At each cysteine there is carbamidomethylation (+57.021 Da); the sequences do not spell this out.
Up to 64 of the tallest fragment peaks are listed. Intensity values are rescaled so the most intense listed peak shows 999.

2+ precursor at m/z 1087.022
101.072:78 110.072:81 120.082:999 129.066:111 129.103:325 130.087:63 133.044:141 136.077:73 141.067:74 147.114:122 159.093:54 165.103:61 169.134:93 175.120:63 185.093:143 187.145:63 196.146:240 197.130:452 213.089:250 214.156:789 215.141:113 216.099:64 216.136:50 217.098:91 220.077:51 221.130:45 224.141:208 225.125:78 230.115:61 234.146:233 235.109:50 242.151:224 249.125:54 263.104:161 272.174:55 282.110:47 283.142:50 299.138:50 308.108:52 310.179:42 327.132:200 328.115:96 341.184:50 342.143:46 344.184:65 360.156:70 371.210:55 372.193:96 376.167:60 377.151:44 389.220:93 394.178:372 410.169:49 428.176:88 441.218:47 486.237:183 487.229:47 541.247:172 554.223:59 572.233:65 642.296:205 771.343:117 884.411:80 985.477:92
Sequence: QLFDPDNTGSITLETFCSK (prob. 99%)
Modifications: only the fixed ones
Elemental formula: C94H145N23O34S
Matched intensity: 79%
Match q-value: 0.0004
Measured neutral mass: 2172.029 Da
Labelled peaks:
101.072 a1
120.082 imm F
129.103 y1-H2O
130.087 y1-NH3
133.044 imm C(cam)
147.114 y1
185.093 int(DP-CO)
187.145 int(IT-CO)
197.130 int(IT-H2O)
213.089 int(DP)
214.156 a2
215.141 int(IT)
216.099 int(NT)
216.136 y2-H2O
221.130 int(TF-CO)
224.141 b2-H2O
225.125 b2-NH3
234.146 y2
235.109 int(FD-CO)
242.151 b2
249.125 int(TF)
263.104 int(FD)
308.108 int(FC)
327.132 int(PDN)
328.115 int(DPD)
344.184 int(TLE)
360.156 int(FDP)
371.210 b3-H2O
372.193 b3-NH3
376.167 y3-H2O
377.151 y3-NH3
389.220 b3
394.178 y3
486.237 b4-H2O
541.247 y4
572.233 int(PDNTGS)
642.296 y5
771.343 y6
985.477 y8

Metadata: Organisms in this study: Rattus norvegicus and Clonorchis sinensis. Recorded for this sample: time: adult stage. Digestion was done with trypsin. Instrument: LTQ Orbitrap Elite.